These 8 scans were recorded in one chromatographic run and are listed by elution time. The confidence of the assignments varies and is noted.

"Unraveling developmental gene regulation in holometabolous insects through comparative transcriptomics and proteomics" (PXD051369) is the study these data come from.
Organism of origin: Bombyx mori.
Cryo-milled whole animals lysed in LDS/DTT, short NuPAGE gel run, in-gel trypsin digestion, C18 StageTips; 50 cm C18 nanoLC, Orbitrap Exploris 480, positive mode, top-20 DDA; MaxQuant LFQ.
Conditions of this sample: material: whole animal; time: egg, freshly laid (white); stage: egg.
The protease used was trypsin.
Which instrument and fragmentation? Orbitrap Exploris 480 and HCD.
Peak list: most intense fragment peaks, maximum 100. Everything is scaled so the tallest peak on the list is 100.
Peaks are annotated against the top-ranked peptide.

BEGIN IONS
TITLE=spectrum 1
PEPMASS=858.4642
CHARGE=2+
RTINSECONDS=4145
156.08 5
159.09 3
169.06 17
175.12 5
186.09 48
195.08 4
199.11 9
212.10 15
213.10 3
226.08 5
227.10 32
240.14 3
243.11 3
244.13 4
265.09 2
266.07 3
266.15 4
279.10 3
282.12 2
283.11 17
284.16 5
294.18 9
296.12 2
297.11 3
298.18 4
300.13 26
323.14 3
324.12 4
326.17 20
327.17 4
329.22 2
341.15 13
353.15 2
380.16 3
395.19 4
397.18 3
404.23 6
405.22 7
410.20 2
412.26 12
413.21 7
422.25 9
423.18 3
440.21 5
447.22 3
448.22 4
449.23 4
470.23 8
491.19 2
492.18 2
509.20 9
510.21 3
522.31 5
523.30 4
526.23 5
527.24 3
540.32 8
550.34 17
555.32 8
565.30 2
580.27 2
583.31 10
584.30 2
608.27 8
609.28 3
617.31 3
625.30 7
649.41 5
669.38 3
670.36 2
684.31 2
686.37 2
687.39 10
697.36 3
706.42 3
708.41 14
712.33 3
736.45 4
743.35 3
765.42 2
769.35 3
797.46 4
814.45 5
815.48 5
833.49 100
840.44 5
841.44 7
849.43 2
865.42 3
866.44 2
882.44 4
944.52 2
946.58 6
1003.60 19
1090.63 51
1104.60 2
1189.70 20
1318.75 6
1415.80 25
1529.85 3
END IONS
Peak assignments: 169.06 b2-NH3; 186.09 b2; 199.11 internal-PE-CO; 212.10 internal-NP; 227.10 internal-PE; 243.11 internal-QN; 244.13 internal-VSG; 266.15 internal-PSV-H2O; 282.12 b3-H2O; 283.11 b3-NH3; 284.16 internal-PSV; 294.18 y2; 298.18 internal-IPS; 300.13 b3; 323.14 internal-NPE-H2O; 326.17 internal-PEV; 341.15 internal-NPE; 380.16 b4-NH3; 397.18 b4; 404.23 y3-H2O; 405.22 y3-NH3; 412.26 internal-PSVK; 413.21 internal-PEVS; 422.25 y3; 440.21 internal-NPEV; 470.23 internal-PEVSG; 509.20 b5-NH3; 526.23 b5; 540.32 internal-PSVKQ; 550.34 y4; 583.31 internal-PEVSGI; 608.27 b6-NH3; 625.30 b6; 649.41 y5; 687.39 internal-PSVKQF; 708.41 y13²⁺; 712.33 b7; 736.45 y6; 765.42 y14²⁺; 769.35 b8; 815.48 y7-H2O; 833.49 y7; 865.42 b9-NH3; 882.44 b9; 946.58 y8; 1003.60 y9; 1090.63 y10; 1189.70 y11; 1318.75 y12; 1415.80 y13; 1529.85 y14
Peptide candidates:
* GQNPEVSGIPSVKQFK at M+1	0.99
PTMs: none
Calculated mass: 1713.9050 Da
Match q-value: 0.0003

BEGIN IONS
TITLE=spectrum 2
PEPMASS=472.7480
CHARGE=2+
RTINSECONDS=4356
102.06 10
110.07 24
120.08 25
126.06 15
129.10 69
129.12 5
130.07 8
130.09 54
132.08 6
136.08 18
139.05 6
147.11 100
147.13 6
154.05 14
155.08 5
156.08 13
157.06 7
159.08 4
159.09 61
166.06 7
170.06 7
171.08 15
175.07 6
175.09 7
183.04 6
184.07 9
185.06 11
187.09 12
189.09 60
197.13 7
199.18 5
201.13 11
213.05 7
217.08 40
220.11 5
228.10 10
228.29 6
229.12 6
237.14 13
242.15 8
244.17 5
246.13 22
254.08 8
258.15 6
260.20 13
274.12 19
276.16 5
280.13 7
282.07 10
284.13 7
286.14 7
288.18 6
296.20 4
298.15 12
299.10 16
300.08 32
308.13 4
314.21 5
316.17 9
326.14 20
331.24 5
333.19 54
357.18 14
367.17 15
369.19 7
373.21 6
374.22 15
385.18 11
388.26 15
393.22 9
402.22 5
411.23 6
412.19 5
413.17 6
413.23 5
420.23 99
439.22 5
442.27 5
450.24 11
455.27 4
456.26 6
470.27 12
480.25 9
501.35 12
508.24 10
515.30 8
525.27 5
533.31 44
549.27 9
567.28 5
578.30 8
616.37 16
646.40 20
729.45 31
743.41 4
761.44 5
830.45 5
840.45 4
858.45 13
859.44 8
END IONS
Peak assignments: 129.10 y1-H2O; 130.09 y1-NH3; 147.11 y1; 156.08 a2; 159.09 Imm-W; 166.06 b2-H2O; 184.07 b2; 282.07 b3-NH3; 296.20 internal-LIS-H2O; 299.10 b3; 314.21 internal-LIS; 316.17 y2-NH3; 333.19 y2; 402.22 y3-H2O; 411.23 internal-S[-18.0106]DLI; 412.19 b4; 420.23 y3; 508.24 b5-NH3; 515.30 y4-H2O; 525.27 b5; 533.31 y4; 646.40 y5; 743.41 y6-H2O; 761.44 y6; 830.45 y7
Peptide candidates:
* NS[-18.0106]DLISWK	0.55
* NSD[-18.0106]LISWK	0.35

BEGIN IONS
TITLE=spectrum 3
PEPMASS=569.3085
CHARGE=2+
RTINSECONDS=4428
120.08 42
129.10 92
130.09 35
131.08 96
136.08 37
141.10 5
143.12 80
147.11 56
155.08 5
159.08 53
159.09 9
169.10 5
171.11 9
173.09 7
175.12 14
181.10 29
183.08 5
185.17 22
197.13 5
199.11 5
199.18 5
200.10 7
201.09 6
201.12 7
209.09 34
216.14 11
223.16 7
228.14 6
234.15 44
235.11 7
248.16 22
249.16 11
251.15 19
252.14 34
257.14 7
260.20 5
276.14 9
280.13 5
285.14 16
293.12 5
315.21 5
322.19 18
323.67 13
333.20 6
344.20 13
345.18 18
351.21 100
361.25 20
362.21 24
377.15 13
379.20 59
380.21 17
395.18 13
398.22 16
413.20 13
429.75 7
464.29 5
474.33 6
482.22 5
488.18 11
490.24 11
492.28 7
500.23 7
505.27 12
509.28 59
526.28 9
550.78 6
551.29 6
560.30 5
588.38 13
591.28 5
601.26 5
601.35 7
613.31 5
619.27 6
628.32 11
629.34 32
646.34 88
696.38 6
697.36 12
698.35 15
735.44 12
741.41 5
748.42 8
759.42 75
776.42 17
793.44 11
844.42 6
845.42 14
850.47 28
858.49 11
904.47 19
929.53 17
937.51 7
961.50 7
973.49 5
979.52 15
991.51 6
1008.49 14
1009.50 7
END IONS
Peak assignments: 120.08 Imm-F; 129.10 y1-H2O; 130.09 y1-NH3; 141.10 internal-PA-CO; 143.12 internal-AV-CO; 147.11 y1; 169.10 internal-PA; 171.11 internal-AV; 181.10 a2; 209.09 b2; 216.14 y2-H2O; 223.16 internal-IH-CO; 234.15 y2; 251.15 internal-IH; 252.14 a3; 257.14 internal-HF-CO; 276.14 internal-FQ; 280.13 b3; 285.14 internal-HF; 323.67 y5²⁺; 344.20 y3-H2O; 345.18 y3-NH3; 351.21 a4; 362.21 y3; 379.20 b4; 380.21 y6²⁺; 398.22 internal-IHF; 413.20 internal-HFQ; 429.75 y7²⁺; 464.29 a5; 492.28 b5; 500.23 internal-HFQS; 509.28 y4; 526.28 internal-IHFQ; 560.30 parent-H2O²⁺; 601.35 a6; 628.32 y5-H2O; 629.34 b6; 646.34 y5; 741.41 y6-H2O; 748.42 a7; 759.42 y6; 776.42 b7; 858.49 y7; 904.47 b8; 929.53 y8; 973.49 b9-H2O; 991.51 b9
Peptide candidates:
* [-18.0106]-EPAVIHFQSK	0.75

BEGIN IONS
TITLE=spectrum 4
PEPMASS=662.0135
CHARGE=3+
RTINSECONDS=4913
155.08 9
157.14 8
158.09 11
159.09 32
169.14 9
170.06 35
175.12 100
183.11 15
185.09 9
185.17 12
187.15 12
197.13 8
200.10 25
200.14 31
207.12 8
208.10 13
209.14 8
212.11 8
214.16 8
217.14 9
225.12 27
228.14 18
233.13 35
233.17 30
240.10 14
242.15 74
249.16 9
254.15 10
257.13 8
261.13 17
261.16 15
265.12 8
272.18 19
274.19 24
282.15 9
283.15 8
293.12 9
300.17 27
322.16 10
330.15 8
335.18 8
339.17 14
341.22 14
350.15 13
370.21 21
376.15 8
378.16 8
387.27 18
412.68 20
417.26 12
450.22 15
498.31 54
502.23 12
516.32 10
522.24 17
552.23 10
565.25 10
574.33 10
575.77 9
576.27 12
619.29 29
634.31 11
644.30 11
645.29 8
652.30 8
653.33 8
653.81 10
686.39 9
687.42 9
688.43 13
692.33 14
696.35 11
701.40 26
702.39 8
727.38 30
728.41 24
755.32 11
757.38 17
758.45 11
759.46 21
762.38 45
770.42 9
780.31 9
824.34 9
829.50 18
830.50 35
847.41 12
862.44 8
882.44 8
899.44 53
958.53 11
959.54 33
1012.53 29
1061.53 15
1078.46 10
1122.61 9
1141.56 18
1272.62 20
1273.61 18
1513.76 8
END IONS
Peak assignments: 158.09 y1-NH3; 175.12 y1; 214.16 a2; 225.12 b2-NH3; 242.15 b2; 341.22 internal-QVL; 370.21 b3; 450.22 y8²⁺; 502.23 internal-LQME; 576.27 y5; 645.29 y6-H2O; 692.33 y12-NH3²⁺; 757.38 y13²⁺; 762.38 y7; 862.44 y15-NH3²⁺; 899.44 y8; 1012.53 y9; 1141.56 y10; 1272.62 y11; 1513.76 y13
Peptide candidates:
* LQQVLQMEIHVSSQADR at M+2	0.99
PTMs: none
Calculated mass: 1981.0051 Da
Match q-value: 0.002

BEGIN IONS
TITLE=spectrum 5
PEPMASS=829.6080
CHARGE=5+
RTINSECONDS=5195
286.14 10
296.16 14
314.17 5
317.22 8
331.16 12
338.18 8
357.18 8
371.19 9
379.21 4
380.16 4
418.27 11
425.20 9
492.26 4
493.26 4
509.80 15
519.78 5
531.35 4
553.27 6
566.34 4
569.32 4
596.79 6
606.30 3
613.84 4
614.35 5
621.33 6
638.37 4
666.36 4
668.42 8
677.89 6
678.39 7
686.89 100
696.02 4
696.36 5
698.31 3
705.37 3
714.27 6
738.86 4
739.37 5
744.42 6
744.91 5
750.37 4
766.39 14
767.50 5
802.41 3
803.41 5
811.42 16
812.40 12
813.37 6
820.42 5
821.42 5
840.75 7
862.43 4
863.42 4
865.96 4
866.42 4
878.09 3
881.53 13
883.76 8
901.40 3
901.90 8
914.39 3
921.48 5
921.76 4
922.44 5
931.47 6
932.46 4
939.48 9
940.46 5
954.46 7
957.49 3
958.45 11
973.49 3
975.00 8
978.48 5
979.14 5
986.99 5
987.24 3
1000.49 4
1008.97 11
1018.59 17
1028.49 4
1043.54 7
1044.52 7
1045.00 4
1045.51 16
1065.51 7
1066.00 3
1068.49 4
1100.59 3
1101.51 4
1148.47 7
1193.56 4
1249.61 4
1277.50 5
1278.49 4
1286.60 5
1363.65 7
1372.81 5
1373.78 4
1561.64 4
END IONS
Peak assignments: 296.16 b3-H2O; 314.17 b3; 317.22 y3; 338.18 internal-SLH; 357.18 internal-NLE; 371.19 internal-LEQ; 379.21 internal-QIH; 418.27 y4; 425.20 b4-H2O; 492.26 internal-PGSIH; 493.26 internal-IHQN; 509.80 y9²⁺; 531.35 y5; 553.27 b5-H2O; 566.34 y10²⁺; 596.79 b10-H2O²⁺; 606.30 internal-PGSIHN; 638.37 y12²⁺; 666.36 b6-H2O; 668.42 y6; 677.89 y13-H2O²⁺; 678.39 y13-NH3²⁺; 686.89 y13²⁺; 696.02 y20³⁺; 738.86 b13-H2O²⁺; 739.37 b13-NH3²⁺; 744.42 y14²⁺; 803.41 b7-H2O; 812.40 b14²⁺; 821.42 b7; 840.75 y24³⁺; 881.53 y8; 883.76 y25³⁺; 931.47 b8-H2O; 932.46 b8-NH3; 939.48 y18²⁺; 975.00 y19²⁺; 978.48 y28³⁺; 1018.59 y9; 1043.54 y20²⁺; 1045.51 b9-H2O; 1065.51 y30³⁺; 1193.56 b10-NH3; 1249.61 b11-H2O; 1363.65 b12-H2O
Peptide candidates:
* EALEQIHQNFGNLESM[+15.9949]SLHASTSDDPGSIHNVHLTVAK at M+1	0.85
PTMs: oxidation on M16
Calculated mass: 4141.9763 Da
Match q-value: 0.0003

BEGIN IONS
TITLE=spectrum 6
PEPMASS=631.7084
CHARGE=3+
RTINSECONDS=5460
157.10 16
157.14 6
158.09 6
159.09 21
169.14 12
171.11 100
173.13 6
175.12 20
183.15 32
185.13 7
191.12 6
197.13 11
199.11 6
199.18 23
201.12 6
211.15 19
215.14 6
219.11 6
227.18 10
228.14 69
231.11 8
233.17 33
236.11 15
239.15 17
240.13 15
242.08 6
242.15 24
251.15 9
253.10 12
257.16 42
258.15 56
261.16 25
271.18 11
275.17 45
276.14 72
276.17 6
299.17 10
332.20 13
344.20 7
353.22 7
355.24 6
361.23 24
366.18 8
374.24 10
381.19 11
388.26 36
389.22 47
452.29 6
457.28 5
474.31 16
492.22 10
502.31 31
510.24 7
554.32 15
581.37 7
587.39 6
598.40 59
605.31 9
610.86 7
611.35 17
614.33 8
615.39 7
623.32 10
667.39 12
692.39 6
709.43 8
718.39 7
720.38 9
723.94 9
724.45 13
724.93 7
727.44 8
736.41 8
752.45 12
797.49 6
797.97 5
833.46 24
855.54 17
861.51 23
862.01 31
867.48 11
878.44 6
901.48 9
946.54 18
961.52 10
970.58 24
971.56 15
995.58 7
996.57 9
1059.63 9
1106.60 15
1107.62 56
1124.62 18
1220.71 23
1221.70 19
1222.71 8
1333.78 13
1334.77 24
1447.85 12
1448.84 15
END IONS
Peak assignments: 171.11 b2; 228.14 b3; 257.16 y2-H2O; 258.15 y2-NH3; 271.18 a4; 275.17 y2; 276.14 internal-GAF; 299.17 b4; 332.20 internal-AFI; 355.24 internal-IIQ; 366.18 internal-LHD; 374.24 internal-FIL; 381.19 internal-HDK; 388.26 y3; 452.29 internal-PIIQ; 510.24 internal-HDKE; 554.32 y9²⁺; 581.37 y5-NH3; 598.40 y5; 610.86 y10²⁺; 611.35 y10²⁺ 13C; 667.39 y11²⁺; 709.43 y6-H2O; 723.94 y12²⁺; 724.45 y12²⁺ 13C; 727.44 y6; 855.54 y7; 861.51 y15²⁺; 862.01 y15²⁺ 13C; 970.58 y8; 1107.62 y9; 1220.71 y10; 1333.78 y11
Peptide candidates:
* AVGAFILLHDKEPIIQK at M+1	0.99
PTMs: none
Calculated mass: 1891.0931 Da
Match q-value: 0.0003

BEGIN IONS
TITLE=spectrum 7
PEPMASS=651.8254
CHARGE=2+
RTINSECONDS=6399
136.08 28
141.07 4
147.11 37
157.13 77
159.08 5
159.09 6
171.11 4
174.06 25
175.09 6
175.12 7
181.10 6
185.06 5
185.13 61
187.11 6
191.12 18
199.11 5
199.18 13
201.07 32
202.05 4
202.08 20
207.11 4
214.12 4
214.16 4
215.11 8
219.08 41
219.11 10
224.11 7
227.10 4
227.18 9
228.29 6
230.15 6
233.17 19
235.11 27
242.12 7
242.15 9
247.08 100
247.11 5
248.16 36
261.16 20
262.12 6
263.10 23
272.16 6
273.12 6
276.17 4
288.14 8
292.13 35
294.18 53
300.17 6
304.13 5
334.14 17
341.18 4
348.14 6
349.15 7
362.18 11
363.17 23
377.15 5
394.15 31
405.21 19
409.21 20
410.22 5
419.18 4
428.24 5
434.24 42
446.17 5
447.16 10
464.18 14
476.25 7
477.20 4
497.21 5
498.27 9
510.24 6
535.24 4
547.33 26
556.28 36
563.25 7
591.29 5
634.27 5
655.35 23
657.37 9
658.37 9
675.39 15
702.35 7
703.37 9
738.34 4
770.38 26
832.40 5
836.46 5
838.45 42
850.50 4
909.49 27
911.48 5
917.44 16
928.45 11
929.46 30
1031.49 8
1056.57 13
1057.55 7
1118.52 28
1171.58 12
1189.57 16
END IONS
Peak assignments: 147.11 y1; 157.13 a2; 185.13 b2; 272.16 b3; 273.12 internal-ASN; 276.17 y2-H2O; 294.18 y2; 349.15 internal-SNF; 377.15 internal-NFD; 409.21 y3; 464.18 internal-SNFD; 477.20 internal-DVFD; 556.28 y4; 655.35 y5; 770.38 y6; 917.44 y7; 1031.49 y8; 1118.52 y9; 1189.57 y10
Peptide candidates:
* IASNFDVFDFK	0.75

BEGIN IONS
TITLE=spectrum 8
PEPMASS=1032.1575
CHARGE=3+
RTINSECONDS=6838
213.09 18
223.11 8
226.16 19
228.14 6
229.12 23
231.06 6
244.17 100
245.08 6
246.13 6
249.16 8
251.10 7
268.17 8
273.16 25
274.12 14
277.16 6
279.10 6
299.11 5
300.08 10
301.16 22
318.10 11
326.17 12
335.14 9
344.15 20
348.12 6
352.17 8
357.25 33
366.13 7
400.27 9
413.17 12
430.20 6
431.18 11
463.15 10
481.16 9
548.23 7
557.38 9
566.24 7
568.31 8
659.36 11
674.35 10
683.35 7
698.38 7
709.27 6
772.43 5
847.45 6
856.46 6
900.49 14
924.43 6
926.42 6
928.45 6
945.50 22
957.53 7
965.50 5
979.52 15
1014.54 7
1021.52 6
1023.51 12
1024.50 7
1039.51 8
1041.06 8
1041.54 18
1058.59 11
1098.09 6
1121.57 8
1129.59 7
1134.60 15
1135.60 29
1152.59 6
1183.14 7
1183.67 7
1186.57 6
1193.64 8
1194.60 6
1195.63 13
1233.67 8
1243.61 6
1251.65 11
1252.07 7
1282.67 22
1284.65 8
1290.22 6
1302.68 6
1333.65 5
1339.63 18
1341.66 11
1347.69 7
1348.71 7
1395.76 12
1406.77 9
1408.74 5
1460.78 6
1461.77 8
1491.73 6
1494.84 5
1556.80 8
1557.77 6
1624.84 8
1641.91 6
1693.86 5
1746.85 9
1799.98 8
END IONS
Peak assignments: 226.16 y2-H2O; 229.12 b2; 244.17 y2; 300.08 internal-DDS-H2O; 318.10 internal-DDS; 344.15 b3; 348.12 internal-DSY-H2O; 357.25 y3; 366.13 internal-DSY; 413.17 b4-H2O; 431.18 b4; 481.16 internal-DDSY; 557.38 y5; 698.38 y13²⁺; 709.27 b6; 900.49 y17²⁺; 928.45 y9-NH3; 945.50 y9; 1014.54 y19²⁺; 1041.54 y10-NH3; 1058.59 y10; 1195.63 y11; 1282.67 y12; 1395.76 y13; 1494.84 y14; 1624.84 y15-NH3; 1641.91 y15; 1799.98 y17
Peptide candidates:
* IDDSYDEDNDIGTFVISHIGSEDSLLPK	0.99
PTMs: none
Calculated mass: 3093.4302 Da
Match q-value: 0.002